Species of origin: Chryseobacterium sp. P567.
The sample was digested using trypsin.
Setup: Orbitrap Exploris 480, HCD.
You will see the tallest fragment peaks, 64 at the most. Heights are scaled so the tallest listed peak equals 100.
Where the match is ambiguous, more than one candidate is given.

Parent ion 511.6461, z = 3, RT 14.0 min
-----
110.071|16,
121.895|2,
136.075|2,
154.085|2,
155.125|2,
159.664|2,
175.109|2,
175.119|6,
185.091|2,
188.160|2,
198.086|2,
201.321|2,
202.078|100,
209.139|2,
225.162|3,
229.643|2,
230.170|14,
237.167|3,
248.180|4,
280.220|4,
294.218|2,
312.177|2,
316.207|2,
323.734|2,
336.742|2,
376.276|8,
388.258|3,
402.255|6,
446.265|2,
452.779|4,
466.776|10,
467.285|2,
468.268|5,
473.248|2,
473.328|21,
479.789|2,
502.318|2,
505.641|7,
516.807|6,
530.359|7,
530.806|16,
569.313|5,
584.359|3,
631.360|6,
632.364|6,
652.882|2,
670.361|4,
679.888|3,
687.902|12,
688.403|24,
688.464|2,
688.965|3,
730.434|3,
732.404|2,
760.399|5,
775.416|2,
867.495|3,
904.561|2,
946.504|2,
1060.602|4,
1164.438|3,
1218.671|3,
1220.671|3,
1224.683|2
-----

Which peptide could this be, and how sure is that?
1. (tmt)-K(tmt)SEEQPK(tmt) (prob. 95%)

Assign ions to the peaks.
376.276	y1 +K(tmt)
473.328	y2 +P
237.167	y2(2+)
730.434	y4 +EQ
946.504	y6 +SE
294.218	b1(2+) +(tmt)-K(tmt)
402.255	b3(2+) +SE
466.776	b4(2+) +E
1060.602	b5 +Q
530.806	b5(2+)
584.359	y3-NH3
505.641	precursor-H2O(3+)
230.170	tag ion